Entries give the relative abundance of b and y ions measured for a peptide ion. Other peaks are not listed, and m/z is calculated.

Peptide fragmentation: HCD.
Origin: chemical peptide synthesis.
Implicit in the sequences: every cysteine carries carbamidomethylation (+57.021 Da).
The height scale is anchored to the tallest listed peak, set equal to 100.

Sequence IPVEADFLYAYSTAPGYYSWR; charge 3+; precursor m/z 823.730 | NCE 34
175.119: 36 "y_1"
211.144: 3 "b_2"
439.255: 2 "b_4"
448.230: 5 "y_3"
464.719: 12 "y_7^2"
510.292: 2 "b_5"
594.278: 2 "y_10^2"
611.294: 5 "y_4"
625.319: 4 "b_6"
711.328: 2 "y_12^2"
772.388: 20 "b_7"
774.357: 6 "y_5"
831.378: 14 "y_6"
885.472: 31 "b_8"
928.431: 100 "y_7"
999.468: 16 "y_8"
1048.535: 13 "b_9"
1100.516: 10 "y_9"
1119.572: 14 "b_10"
1187.548: 10 "y_10"
1350.611: 5 "y_11"
1421.648: 2 "y_12"

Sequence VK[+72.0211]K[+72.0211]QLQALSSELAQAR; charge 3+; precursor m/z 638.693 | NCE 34
175.119: 18 "y_1"
246.156: 8 "y_2"
279.672: 1 "y_5^2"
300.192: 14 "b_2"
314.687: 12 "b_4^2"
371.229: 21 "b_5^2"
374.215: 14 "y_3"
435.258: 20 "b_6^2"
445.252: 38 "y_4"
470.777: 30 "b_7^2"
500.308: 20 "b_3"
523.285: 1 "y_10^2"
527.319: 2 "b_8^2"
558.336: 40 "y_5"
628.366: 38 "b_4"
687.378: 24 "y_6"
741.451: 19 "b_5"
774.410: 51 "y_7"
861.442: 100 "y_8"
869.509: 7 "b_6"
940.546: 23 "b_7"
974.527: 28 "y_9"
1045.564: 16 "y_10"
1053.630: 2 "b_8"
1173.622: 4 "y_11"

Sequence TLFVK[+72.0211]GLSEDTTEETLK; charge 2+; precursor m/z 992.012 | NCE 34
147.113: 9 "y_1"
215.139: 100 "b_2"
260.197: 6 "y_2"
361.245: 17 "y_3"
362.207: 76 "b_3"
461.276: 12 "b_4"
490.287: 20 "y_4"
619.330: 13 "y_5"
661.392: 3 "b_5"
718.413: 3 "b_6"
720.377: 13 "y_6"
761.878: 5 "y_13^2"
811.412: 1 "y_14^2"
821.425: 24 "y_7"
831.497: 1 "b_7"
936.452: 18 "y_8"
1065.495: 18 "y_9"
1152.527: 58 "y_10"
1265.611: 19 "y_11"
1322.632: 94 "y_12"
1522.748: 38 "y_13"
1621.817: 8 "y_14"
1768.885: 3 "y_15"

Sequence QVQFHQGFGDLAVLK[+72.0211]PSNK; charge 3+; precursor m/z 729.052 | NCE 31
131.081: 2 "y_2^2"
147.113: 16 "y_1"
228.134: 13 "b_2"
261.156: 12 "y_2"
323.182: 3 "y_5^2"
348.188: 8 "y_3"
356.193: 8 "b_3"
379.724: 9 "y_6^2"
429.258: 10 "y_7^2"
445.241: 100 "y_4"
464.777: 1 "y_8^2"
486.738: 3 "b_8^2"
572.762: 12 "b_10^2"
607.343: 1 "y_11^2"
640.320: 6 "b_5"
645.357: 37 "y_5"
664.823: 3 "b_12^2"
714.357: 2 "b_13^2"
758.441: 32 "y_6"
825.400: 5 "b_7"
841.947: 2 "y_15^2"
857.509: 18 "y_7"
915.481: 1 "y_16^2"
928.546: 15 "y_8"
962.999: 1 "b_17^2"
972.469: 2 "b_8"
979.510: 2 "y_17^2"
1029.490: 4 "b_9"
1041.630: 1 "y_9"
1144.517: 1 "b_10"

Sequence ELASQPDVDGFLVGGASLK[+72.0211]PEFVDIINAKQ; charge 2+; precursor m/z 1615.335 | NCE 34
147.076: 10 "y_1"
243.134: 20 "b_2"
275.171: 34 "y_2"
346.208: 24 "y_3"
460.251: 38 "y_4"
529.262: 12 "b_5"
573.336: 16 "y_5"
686.420: 14 "y_6"
801.446: 31 "y_7"
840.410: 10 "b_8"
900.515: 13 "y_8"
1047.583: 11 "y_9"
1273.679: 100 "y_11"
1473.795: 21 "y_12"
1673.911: 12 "y_14"
1858.991: 23 "y_17"

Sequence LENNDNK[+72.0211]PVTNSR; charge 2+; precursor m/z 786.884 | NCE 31
175.119: 8 "y_1"
243.134: 14 "b_2"
262.151: 10 "y_2"
337.185: 1 "y_6^2"
357.177: 4 "b_3"
376.194: 11 "y_3"
437.243: 1 "y_7^2"
471.220: 3 "b_4"
477.242: 27 "y_4"
494.265: 1 "y_8^2"
576.310: 4 "y_5"
586.247: 6 "b_5"
608.799: 1 "y_10^2"
665.821: 1 "y_11^2"
673.363: 100 "y_6"
700.290: 2 "b_6"
873.479: 12 "y_7"
900.406: 4 "b_7"
987.522: 14 "y_8"
1096.527: 1 "b_9"
1102.549: 6 "y_9"
1197.575: 1 "b_10"
1216.592: 6 "y_10"
1311.618: 1 "b_11"
1330.635: 5 "y_11"
1459.677: 1 "y_12"

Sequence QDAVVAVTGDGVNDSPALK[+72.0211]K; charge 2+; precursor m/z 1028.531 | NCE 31
147.113: 39 "y_1"
244.093: 29 "b_2"
315.130: 23 "b_3"
347.229: 64 "y_2"
460.313: 18 "y_3"
531.350: 10 "y_4"
550.801: 6 "y_10^2"
628.403: 78 "y_5"
715.435: 55 "y_6"
772.402: 5 "y_15^2"
784.420: 4 "b_8"
830.462: 14 "y_7"
944.505: 46 "y_8"
955.479: 2 "b_19^2"
964.502: 14 "y_19^2"
1013.490: 3 "b_11"
1043.573: 11 "y_9"
1100.595: 30 "y_10"
1215.622: 19 "y_11"
1272.643: 100 "y_12"
1341.628: 4 "b_14"
1373.691: 92 "y_13"
1472.759: 29 "y_14"
1525.713: 1 "b_16"
1543.796: 33 "y_15"
1596.750: 3 "b_17"
1642.865: 4 "y_16"

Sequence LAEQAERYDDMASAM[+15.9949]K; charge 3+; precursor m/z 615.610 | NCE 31
147.113: 25 "y_1"
185.128: 100 "b_2"
262.131: 3 "y_5^2"
294.148: 17 "y_2"
314.171: 5 "b_3"
327.651: 1 "y_6^2"
365.185: 9 "y_3"
399.709: 1 "b_7^2"
442.230: 3 "b_4"
452.217: 26 "y_4"
523.254: 17 "y_5"
602.260: 6 "y_10^2"
654.295: 12 "y_6"
666.782: 7 "y_11^2"
697.306: 3 "b_12^2"
702.300: 23 "y_12^2"
740.822: 1 "b_13^2"
766.329: 25 "y_13^2"
769.322: 11 "y_7"
830.851: 43 "y_14^2"
866.369: 33 "y_15^2"
884.349: 4 "y_8"
961.474: 1 "b_8"
1191.528: 2 "b_10"
1403.593: 1 "y_12"

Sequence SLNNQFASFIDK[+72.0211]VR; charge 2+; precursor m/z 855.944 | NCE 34
175.119: 43 "y_1"
201.123: 17 "b_2"
274.187: 11 "y_2"
315.166: 8 "b_3"
429.209: 12 "b_4"
474.303: 39 "y_3"
557.268: 9 "b_5"
589.330: 27 "y_4"
702.414: 23 "y_5"
704.336: 2 "b_6"
849.483: 30 "y_6"
936.515: 70 "y_7"
1007.552: 100 "y_8"
1154.620: 86 "y_9"
1282.679: 17 "y_10"
1396.722: 12 "y_11"
1510.765: 5 "y_12"

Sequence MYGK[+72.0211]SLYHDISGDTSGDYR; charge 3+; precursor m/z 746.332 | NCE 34
175.119: 17 "y_1"
295.111: 13 "b_2"
299.135: 1 "y_5^2"
338.182: 100 "y_2"
352.133: 4 "b_3"
453.209: 3 "y_3"
510.231: 6 "y_4"
552.249: 2 "b_4"
584.261: 2 "b_9^2"
597.263: 12 "y_5"
661.784: 14 "y_12^2"
698.310: 32 "y_6"
743.316: 4 "y_13^2"
799.858: 3 "y_14^2"
813.337: 7 "y_7"
843.374: 10 "y_15^2"
870.359: 22 "y_8"
943.432: 4 "y_16^2"
957.391: 51 "y_9"
971.943: 26 "y_17^2"
1053.474: 13 "y_18^2"
1070.475: 27 "y_10"
1167.514: 5 "b_9"
1185.502: 35 "y_11"
1322.561: 26 "y_12"
1485.624: 12 "y_13"
1598.708: 1 "y_14"
1685.740: 2 "y_15"

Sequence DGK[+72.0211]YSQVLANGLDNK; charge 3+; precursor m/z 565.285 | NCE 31
131.081: 5 "y_2^2"
147.113: 70 "y_1"
173.056: 18 "b_2"
187.090: 5 "b_3^2"
261.156: 48 "y_2"
330.669: 2 "y_6^2"
373.172: 100 "b_3"
376.183: 27 "y_3"
536.235: 28 "b_4"
536.293: 3 "y_10^2"
546.288: 44 "y_5"
660.331: 44 "y_6"
661.341: 36 "y_12^2"
731.368: 60 "y_7"
751.326: 8 "b_6"
844.452: 30 "y_8"
850.394: 43 "b_7"
943.521: 13 "y_9"